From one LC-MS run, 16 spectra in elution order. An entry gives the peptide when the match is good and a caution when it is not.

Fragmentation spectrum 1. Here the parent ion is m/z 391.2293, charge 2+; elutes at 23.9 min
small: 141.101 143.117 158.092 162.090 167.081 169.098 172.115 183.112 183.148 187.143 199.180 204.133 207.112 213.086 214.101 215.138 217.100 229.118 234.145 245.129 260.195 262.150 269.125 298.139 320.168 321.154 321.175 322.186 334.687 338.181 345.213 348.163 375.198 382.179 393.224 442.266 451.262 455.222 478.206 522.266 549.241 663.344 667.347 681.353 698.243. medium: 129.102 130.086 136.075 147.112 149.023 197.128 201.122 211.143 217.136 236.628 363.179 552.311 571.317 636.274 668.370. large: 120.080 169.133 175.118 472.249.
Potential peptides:
  IPVPAER - 0.95
Precursor error: -6.8 ppm | Cleavages seen: 5 of 6 | Protein match: Segment polarity protein dishevelled homolog DVL-2 (Dvl2, Q60838)
Matched peaks: 175.118 y1 | 375.198 y3 | 472.249 y4 | 236.628 y4++ | 571.317 y5 | 668.370 y6 | 334.687 y6++ | 211.143 b2 | 158.092 y1-NH3 | 455.222 y4-NH3 | 183.148 a2 | 298.139 internal PAE
Apparently also in the isolation window: FSADGMR (2+), giving 363.179 y3 | 478.206 y4 | 549.241 y5 | 636.274 y6

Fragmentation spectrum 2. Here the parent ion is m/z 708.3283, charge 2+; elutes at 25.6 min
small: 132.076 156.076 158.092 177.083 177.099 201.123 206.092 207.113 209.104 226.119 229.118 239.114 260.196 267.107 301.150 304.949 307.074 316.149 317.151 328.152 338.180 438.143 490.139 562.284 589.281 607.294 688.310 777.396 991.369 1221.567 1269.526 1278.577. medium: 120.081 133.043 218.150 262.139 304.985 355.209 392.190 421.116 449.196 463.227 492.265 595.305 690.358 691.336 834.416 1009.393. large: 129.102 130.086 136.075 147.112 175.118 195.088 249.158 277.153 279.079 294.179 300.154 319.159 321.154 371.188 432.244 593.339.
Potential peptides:
  HGPSQDGDNTIFK - 0.90
Precursor error: -4.0 ppm | Cleavages seen: 5 of 12 | Protein match: Interferon regulatory factor 5 (Irf5, P56477)
Matched peaks: 147.112 y1 | 294.179 y2 | 1221.567 y11 | 1278.577 y12 | 195.088 b2 | 1009.393 b10 | 1269.526 b12 | 129.102 y1-H2O | 130.086 y1-NH3 | 277.153 y2-NH3 | 991.369 b10-H2O | 120.081 imm. F

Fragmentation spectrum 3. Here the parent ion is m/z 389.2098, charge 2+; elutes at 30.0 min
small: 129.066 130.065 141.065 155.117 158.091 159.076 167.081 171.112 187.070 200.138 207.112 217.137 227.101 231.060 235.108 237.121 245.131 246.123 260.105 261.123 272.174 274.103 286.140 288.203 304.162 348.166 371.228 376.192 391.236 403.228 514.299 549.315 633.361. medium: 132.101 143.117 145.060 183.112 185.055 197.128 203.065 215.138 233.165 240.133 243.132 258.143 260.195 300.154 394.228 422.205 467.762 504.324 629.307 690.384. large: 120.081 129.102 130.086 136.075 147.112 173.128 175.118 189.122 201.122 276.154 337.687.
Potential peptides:
  SGELMIK - 0.99
Precursor error: -6.7 ppm | Cleavages seen: 6 of 6 | Protein match: FYVE and coiled-coil domain-containing protein 1 (Fyco1, Q8VDC1)
Matched peaks: 147.112 y1 | 260.195 y2 | 391.236 y3 | 504.324 y4 | 633.361 y5 | 690.384 y6 | 145.060 b2 | 274.103 b3 | 129.102 y1-H2O | 130.086 y1-NH3

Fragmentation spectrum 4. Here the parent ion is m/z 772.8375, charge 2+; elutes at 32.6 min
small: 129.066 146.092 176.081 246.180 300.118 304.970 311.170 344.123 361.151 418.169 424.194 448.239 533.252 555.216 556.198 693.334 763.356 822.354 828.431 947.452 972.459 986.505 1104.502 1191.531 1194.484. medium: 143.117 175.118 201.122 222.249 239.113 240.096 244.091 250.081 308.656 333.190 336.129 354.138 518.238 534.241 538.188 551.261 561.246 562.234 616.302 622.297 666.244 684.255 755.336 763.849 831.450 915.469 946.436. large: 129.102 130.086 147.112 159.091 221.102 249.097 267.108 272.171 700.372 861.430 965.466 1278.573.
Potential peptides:
  EHSSDQPAAASMWK - 0.99
Precursor error: -7.8 ppm | Cleavages seen: 10 of 13 | Protein match: E3 ubiquitin-protein transferase MAEA (Maea, Q4VC33)
Matched peaks: 147.112 y1 | 333.190 y2 | 551.261 y4 | 622.297 y5 | 693.334 y6 | 861.430 y8 | 1104.502 y10 | 1191.531 y11 | 1278.573 y12 | 267.108 b2 | 354.138 b3 | 556.198 b5 | 684.255 b6 | 129.102 y1-H2O | 130.086 y1-NH3 | 533.252 y4-H2O | 534.241 y4-NH3 | 972.459 y9-NH3 | 249.097 b2-H2O | 336.129 b3-H2O | 538.188 b5-H2O | 666.244 b6-H2O | 1194.484 b12-H2O | 239.113 a2 | 244.091 internal DQ | 311.170 internal PAAA | 361.151 internal AASM | 159.091 imm. W

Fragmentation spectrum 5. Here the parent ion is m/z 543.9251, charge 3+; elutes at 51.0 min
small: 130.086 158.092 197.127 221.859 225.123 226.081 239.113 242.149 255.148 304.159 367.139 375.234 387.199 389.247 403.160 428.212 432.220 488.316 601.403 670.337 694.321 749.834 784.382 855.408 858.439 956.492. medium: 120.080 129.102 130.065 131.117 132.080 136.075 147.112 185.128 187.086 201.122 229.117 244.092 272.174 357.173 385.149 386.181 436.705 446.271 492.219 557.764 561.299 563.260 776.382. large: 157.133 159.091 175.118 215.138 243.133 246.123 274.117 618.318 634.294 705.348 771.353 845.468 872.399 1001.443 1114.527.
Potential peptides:
  IESWLETHAMQER - 0.99
Precursor error: -5.0 ppm | Cleavages seen: 10 of 12 | Protein match: (E3-independent) E2 ubiquitin-conjugating enzyme UBE2O (Ube2o, Q6ZPJ3)
Matched peaks: 175.118 y1 | 304.159 y2 | 432.220 y3 | 563.260 y4 | 634.294 y5 | 771.353 y6 | 386.181 y6++ | 872.399 y7 | 436.705 y7++ | 1001.443 y8 | 1114.527 y9 | 557.764 y9++ | 694.321 y11++ | 243.133 b2 | 158.092 y1-NH3 | 492.219 y8-H2O++ | 749.834 y12-H2O++ | 225.123 b2-H2O | 215.138 a2 | 239.113 internal TH | 246.123 internal SW-CO | 274.117 internal SW | 385.149 internal ESW-H2O | 387.199 internal SWL | 403.160 internal ESW | 159.091 imm. W
Apparently also in the isolation window: ALQDLENAASGDATVR (3+), giving 185.128 b2 | 375.234 y3 | 428.212 b4 | 446.271 y4 | 561.299 y5 | 618.318 y6 | 670.337 b6 | 705.348 y7 | 776.382 y8 | 784.382 b7

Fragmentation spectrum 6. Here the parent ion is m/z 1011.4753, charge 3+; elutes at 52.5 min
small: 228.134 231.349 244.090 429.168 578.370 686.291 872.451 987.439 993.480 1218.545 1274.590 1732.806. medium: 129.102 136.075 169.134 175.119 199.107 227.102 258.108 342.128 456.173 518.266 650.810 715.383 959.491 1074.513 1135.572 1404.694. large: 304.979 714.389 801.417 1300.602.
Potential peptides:
  [Gln->pyro-Glu]-QSEQPVKPVGPVMDDAAPEDSASPVSQQR - 0.90
Precursor error: -5.0 ppm | Cleavages seen: 9 of 28
Matched peaks: 175.119 y1 | 518.266 y4 | 714.389 y6 | 801.417 y7 | 872.451 y8 | 959.491 y9 | 1074.513 y10 | 1300.602 y12 | 650.810 y12++ | 456.173 b4 | 1732.806 b17 | 199.107 internal PE-CO | 227.102 internal PE | 258.108 internal EQ | 342.128 internal PED

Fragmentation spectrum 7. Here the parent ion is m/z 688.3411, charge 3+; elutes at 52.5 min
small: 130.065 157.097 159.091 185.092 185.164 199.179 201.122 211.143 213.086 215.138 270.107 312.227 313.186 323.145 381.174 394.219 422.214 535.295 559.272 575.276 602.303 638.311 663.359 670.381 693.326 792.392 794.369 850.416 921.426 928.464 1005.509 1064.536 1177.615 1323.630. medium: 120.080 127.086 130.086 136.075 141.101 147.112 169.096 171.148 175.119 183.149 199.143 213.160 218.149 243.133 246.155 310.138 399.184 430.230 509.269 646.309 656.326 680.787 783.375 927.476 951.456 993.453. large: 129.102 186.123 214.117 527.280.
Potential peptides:
  NVVGQHLQEMGTIEPPDAK - 0.99
Precursor error: -6.7 ppm | Cleavages seen: 10 of 18 | Protein match: SUN domain-containing protein 1 (Sun1, Q9D666)
Matched peaks: 147.112 y1 | 218.149 y2 | 430.230 y4 | 527.280 y5 | 656.326 y6 | 927.476 y9 | 783.375 y14++ | 214.117 b2 | 313.186 b3 | 1005.509 b9 | 129.102 y1-H2O | 130.086 y1-NH3 | 201.122 y2-NH3 | 509.269 y5-H2O | 638.311 y6-H2O | 186.123 a2 | 157.097 internal VG | 171.148 internal VV-CO | 185.092 internal PD-CO | 199.143 internal VV | 213.086 internal PD | 215.138 internal TI | 243.133 internal IE | 310.138 internal PPD | 323.145 internal GQH | 381.174 internal PPDA | 422.214 internal VGQH

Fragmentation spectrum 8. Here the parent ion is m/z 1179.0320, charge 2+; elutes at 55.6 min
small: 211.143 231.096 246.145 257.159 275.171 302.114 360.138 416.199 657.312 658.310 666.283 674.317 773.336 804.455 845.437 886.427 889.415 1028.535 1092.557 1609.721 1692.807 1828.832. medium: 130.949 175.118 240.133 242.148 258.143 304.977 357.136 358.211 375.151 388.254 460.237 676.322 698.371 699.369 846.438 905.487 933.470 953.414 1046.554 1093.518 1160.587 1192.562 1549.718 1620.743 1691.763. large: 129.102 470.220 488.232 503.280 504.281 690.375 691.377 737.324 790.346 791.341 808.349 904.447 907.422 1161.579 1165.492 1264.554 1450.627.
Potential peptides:
  TPSNEHAAVWVPDSEATVC[Carbamidomethyl]MR - 0.99
Precursor error: -3.5 ppm | Cleavages seen: 11 of 20 | Protein match: Pleckstrin homology domain-containing family F member 2 (Plekhf2, Q91WB4)
Matched peaks: 175.118 y1 | 953.414 y8 | 1165.492 y10 | 1264.554 y11 | 1450.627 y12 | 1549.718 y13 | 1828.832 y16 | 666.283 b6 | 737.324 b7 | 808.349 b8 | 907.422 b9 | 1093.518 b10 | 1192.562 b11 | 1620.743 b15 | 1691.763 b16 | 790.346 b8-H2O | 791.341 b8-NH3 | 889.415 b9-H2O | 258.143 a3 | 242.148 internal AAV

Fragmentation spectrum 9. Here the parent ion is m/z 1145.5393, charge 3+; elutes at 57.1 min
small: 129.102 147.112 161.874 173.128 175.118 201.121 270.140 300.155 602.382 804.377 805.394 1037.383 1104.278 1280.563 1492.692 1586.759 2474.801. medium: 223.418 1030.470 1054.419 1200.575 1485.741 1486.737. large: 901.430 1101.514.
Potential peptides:
  QGHPSTGEMEPATGVQLAGSGELVAEPGPSSTEAR - 0.60
Matched peaks: 175.118 y1 | 804.377 y8 | 901.430 y9 | 1030.470 y10 | 1101.514 y11 | 1200.575 y12 | 1586.759 y16 | 1054.419 b10 | 1037.383 b10-NH3 | 270.140 internal PAT | 300.155 internal GEL

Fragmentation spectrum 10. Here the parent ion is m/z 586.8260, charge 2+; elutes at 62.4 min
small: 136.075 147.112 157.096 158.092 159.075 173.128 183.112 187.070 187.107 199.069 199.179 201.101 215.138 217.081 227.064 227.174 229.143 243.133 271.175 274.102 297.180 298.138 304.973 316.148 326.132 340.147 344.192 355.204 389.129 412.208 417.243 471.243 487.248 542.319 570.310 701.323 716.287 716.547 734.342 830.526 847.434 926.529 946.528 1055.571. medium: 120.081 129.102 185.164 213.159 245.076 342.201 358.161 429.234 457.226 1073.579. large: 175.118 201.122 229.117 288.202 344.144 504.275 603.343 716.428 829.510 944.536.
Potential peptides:
  VEDLIVSELR - 0.99
Precursor error: -6.3 ppm | Cleavages seen: 9 of 9 | Protein match: Inositol monophosphatase 2 (Impa2, Q91UZ5)
Matched peaks: 175.118 y1 | 288.202 y2 | 417.243 y3 | 504.275 y4 | 603.343 y5 | 716.428 y6 | 829.510 y7 | 944.536 y8 | 1073.579 y9 | 229.117 b2 | 344.144 b3 | 457.226 b4 | 570.310 b5 | 158.092 y1-NH3 | 271.175 y2-NH3 | 487.248 y4-NH3 | 926.529 y8-H2O | 1055.571 y9-H2O | 326.132 b3-H2O | 201.122 a2 | 316.148 a3 | 429.234 a4 | 542.319 a5 | 185.164 internal IV-CO | 187.107 internal VS | 199.069 internal SE-H2O | 199.179 internal LI-CO | 213.159 internal IV | 215.138 internal EL-CO | 217.081 internal SE | 227.064 internal ED-H2O | 227.174 internal LI | 243.133 internal EL | 245.076 internal ED | 340.147 internal EDL-H2O | 342.201 internal DLI | 358.161 internal EDL | 471.243 internal EDLI

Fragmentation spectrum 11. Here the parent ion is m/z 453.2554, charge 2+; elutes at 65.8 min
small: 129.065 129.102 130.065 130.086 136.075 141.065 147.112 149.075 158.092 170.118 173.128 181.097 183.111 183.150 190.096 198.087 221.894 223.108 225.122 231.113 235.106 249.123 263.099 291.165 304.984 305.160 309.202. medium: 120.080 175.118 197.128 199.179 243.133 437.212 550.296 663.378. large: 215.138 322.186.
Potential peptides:
  ELIIDFR - 0.99
Precursor error: -6.1 ppm | Cleavages seen: 5 of 6 | Protein match: DNA replication ATP-dependent helicase/nuclease DNA2 (Dna2, Q6ZQJ5)
Matched peaks: 175.118 y1 | 322.186 y2 | 437.212 y3 | 550.296 y4 | 663.378 y5 | 243.133 b2 | 158.092 y1-NH3 | 305.160 y2-NH3 | 225.122 b2-H2O | 215.138 a2 | 235.106 internal DF-CO | 263.099 internal DF | 120.080 imm. F

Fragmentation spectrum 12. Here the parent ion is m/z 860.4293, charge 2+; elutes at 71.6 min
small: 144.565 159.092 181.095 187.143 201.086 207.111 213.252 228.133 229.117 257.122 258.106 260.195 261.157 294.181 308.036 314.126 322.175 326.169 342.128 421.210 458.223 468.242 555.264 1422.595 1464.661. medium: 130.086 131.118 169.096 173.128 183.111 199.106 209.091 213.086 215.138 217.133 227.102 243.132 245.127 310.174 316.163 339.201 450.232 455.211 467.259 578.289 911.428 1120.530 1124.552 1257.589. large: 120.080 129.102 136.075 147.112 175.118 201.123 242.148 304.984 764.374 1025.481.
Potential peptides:
  EPLQQVNFPDLEYK - 0.99
Precursor error: -4.4 ppm | Cleavages seen: 8 of 13 | Protein match: Centrosomal P4.1-associated protein (Cpap, Q569L8)
Matched peaks: 147.112 y1 | 310.174 y2 | 764.374 y6 | 911.428 y7 | 1025.481 y8 | 1124.552 y9 | 227.102 b2 | 468.242 b4 | 129.102 y1-H2O | 130.086 y1-NH3 | 421.210 y3-H2O | 209.091 b2-H2O | 322.175 b3-H2O | 450.232 b4-H2O | 578.289 b5-H2O | 199.106 a2 | 201.123 internal DL-CO | 213.086 internal PD | 215.138 internal LE-CO | 217.133 internal FP-CO | 228.133 internal QV | 229.117 internal DL | 242.148 internal LQ | 243.132 internal LE | 245.127 internal FP | 257.122 internal QQ | 326.169 internal PDL | 339.201 internal PLQ | 455.211 internal PDLE | 467.259 internal PLQQ | 120.080 imm. F | 136.075 imm. Y

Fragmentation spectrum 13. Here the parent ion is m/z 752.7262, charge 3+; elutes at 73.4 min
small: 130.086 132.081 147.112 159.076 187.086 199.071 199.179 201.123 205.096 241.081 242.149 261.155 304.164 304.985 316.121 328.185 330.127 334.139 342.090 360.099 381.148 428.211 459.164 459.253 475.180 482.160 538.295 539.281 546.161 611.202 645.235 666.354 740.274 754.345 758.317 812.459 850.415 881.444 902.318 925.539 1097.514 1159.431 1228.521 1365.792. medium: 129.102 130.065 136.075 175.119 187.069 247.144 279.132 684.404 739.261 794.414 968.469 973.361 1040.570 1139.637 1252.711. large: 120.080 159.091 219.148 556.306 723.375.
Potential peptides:
  VFGEEDDVLIVDLQKPPTNK - 0.99
Precursor error: -5.2 ppm | Cleavages seen: 13 of 19 | Protein match: RING finger protein 17 (Rnf17, Q99MV7)
Matched peaks: 147.112 y1 | 261.155 y2 | 459.253 y4 | 556.306 y5 | 684.404 y6 | 812.459 y7 | 925.539 y8 | 1040.570 y9 | 1139.637 y10 | 1252.711 y11 | 1365.792 y12 | 247.144 b2 | 304.164 b3 | 129.102 y1-H2O | 130.086 y1-NH3 | 538.295 y5-H2O | 539.281 y5-NH3 | 219.148 a2 | 159.076 internal GE-CO | 187.069 internal GE | 205.096 internal FG | 242.149 internal LQ | 328.185 internal DVL | 330.127 internal DDV | 334.139 internal FGE | 120.080 imm. F

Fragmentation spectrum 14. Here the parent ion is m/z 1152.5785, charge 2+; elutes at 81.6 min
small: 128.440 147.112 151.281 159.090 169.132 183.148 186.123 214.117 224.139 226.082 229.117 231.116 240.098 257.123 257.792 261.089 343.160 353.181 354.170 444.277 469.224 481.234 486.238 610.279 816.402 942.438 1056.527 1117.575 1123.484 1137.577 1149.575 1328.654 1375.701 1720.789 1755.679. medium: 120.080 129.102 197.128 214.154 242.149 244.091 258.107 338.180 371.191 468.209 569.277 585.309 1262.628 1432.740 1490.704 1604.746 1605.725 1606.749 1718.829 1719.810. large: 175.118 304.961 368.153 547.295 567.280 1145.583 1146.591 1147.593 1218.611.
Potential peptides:
  EQQLELMTITTSLQDESPLK - 0.90
Precursor error: -6.2 ppm | Cleavages seen: 7 of 19 | Protein match: Tripartite motif-containing protein 59 (Trim59, Q922Y2)
Matched peaks: 147.112 y1 | 444.277 y4 | 816.402 y7 | 1117.575 y10 | 1218.611 y11 | 1432.740 y13 | 258.107 b2 | 129.102 y1-H2O | 240.098 b2-H2O | 368.153 b3-H2O | 481.234 b4-H2O | 610.279 b5-H2O

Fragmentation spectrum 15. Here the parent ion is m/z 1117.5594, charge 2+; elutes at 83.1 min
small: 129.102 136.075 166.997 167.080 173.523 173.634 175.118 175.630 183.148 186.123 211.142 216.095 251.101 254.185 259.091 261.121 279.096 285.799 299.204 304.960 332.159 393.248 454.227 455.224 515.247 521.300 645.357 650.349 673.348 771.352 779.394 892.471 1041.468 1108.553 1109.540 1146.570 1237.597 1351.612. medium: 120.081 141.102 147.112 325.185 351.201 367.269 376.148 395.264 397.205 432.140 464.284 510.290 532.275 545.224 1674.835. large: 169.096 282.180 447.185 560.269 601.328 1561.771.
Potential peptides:
  DYPALLPLNESELEEQFVK - 0.99
Precursor error: -5.0 ppm | Cleavages seen: 14 of 18 | Protein match: Mitochondrial translation release factor in rescue (Mtrfr, Q80VP5)
Matched peaks: 147.112 y1 | 393.248 y3 | 521.300 y4 | 650.349 y5 | 779.394 y6 | 892.471 y7 | 1108.553 y9 | 1237.597 y10 | 1351.612 y11 | 1561.771 y13 | 1674.835 y14 | 279.096 b2 | 376.148 b3 | 447.185 b4 | 560.269 b5 | 673.348 b6 | 129.102 y1-H2O | 1109.540 b10-NH3 | 251.101 a2 | 532.275 a5 | 645.357 a6 | 141.102 internal PA-CO | 169.096 internal PA | 183.148 internal LP-CO | 211.142 internal LP | 259.091 internal EE | 261.121 internal YP | 282.180 internal PAL | 325.185 internal PLN | 332.159 internal YPA | 395.264 internal PALL | 454.227 internal PLNE | 120.081 imm. F | 136.075 imm. Y

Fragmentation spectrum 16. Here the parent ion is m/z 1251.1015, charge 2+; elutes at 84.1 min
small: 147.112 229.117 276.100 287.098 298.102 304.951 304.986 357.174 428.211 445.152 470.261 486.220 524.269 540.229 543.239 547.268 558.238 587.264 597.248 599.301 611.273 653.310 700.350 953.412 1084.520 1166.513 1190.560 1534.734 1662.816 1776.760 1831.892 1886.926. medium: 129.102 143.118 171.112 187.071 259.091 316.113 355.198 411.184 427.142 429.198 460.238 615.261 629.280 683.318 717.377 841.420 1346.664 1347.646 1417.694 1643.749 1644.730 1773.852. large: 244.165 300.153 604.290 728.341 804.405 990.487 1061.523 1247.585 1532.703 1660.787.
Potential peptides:
  AVEEGELLQDAVGEAWSLGSSEPK - 0.99
Precursor error: -3.4 ppm | Cleavages seen: 21 of 23 | Protein match: Nestin (Nes, Q6P5H2)
Matched peaks: 147.112 y1 | 244.165 y2 | 460.238 y4 | 547.268 y5 | 604.290 y6 | 717.377 y7 | 804.405 y8 | 990.487 y9 | 1061.523 y10 | 1190.560 y11 | 1247.585 y12 | 1346.664 y13 | 1417.694 y14 | 1532.703 y15 | 1660.787 y16 | 1773.852 y17 | 1886.926 y18 | 171.112 b2 | 300.153 b3 | 429.198 b4 | 486.220 b5 | 615.261 b6 | 728.341 b7 | 841.420 b8 | 1084.520 b10 | 129.102 y1-H2O | 355.198 y3-H2O | 587.264 y6-NH3 | 700.350 y7-NH3 | 1643.749 y16-NH3 | 411.184 b4-H2O | 597.248 b6-H2O | 143.118 a2 | 187.071 internal EG | 229.117 internal VE | 259.091 internal EE | 298.102 internal EEG-H2O | 316.113 internal EEG | 357.174 internal LQD | 428.211 internal LQDA | 445.152 internal EEGE | 470.261 internal LLQD

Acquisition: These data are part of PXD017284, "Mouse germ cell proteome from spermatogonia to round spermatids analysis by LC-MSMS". The sample material stems from Mus musculus. Experimental condition: material: male germ cells; fraction: fraction 1. Digestion enzyme: trypsin. Acquisition details: instrument Q Exactive HF, fragmentation HCD.